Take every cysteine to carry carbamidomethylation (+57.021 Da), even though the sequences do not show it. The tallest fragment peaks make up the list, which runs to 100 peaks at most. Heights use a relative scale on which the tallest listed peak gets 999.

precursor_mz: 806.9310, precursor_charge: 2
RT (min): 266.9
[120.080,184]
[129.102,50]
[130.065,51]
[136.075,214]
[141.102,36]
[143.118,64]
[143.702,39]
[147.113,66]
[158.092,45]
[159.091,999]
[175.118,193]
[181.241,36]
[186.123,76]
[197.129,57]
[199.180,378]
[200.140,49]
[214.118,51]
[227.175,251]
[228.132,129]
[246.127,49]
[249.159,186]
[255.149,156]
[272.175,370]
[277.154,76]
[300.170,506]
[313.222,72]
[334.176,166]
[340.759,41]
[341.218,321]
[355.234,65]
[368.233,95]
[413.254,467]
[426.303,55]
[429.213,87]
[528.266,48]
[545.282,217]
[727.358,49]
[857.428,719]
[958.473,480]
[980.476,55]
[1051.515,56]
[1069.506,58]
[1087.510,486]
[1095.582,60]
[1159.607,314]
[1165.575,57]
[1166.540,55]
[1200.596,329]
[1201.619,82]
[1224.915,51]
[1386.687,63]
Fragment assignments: y1 +R (175.118), y4 +PCL (545.282), y7 +PTN (857.428), y7++ (429.213), y8 +T (958.473), y9 +E (1087.510), y10 +L (1200.596), y11 +W (1386.687), b2 +IL (227.175), b3 +W (413.254), y1-NH3 (158.092), y4-NH3 (528.266), y9-H2O (1069.506), a2 (199.180), int. LW-CO (272.175), int. LW (300.170), imm(W) (159.091)
Call: ILWLETPTNPCLR, probability 99%
Mods: only the fixed ones
Elemental formula: C73H117N19O20S
Precursor mass error: +2.0 ppm
Source protein: cystathionine gamma-lyase (TRIADDRAFT_64137, B3S3V3)
Stretches of unproven order: P7-N9, P10-L12

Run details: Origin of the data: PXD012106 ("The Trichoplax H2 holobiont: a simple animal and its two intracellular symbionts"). This sample is of Trichoplax sp. H2 origin. Recorded for this sample: material: whole animals. For digestion, trypsin was used. MS/MS on Q Exactive, fragmentation by HCD.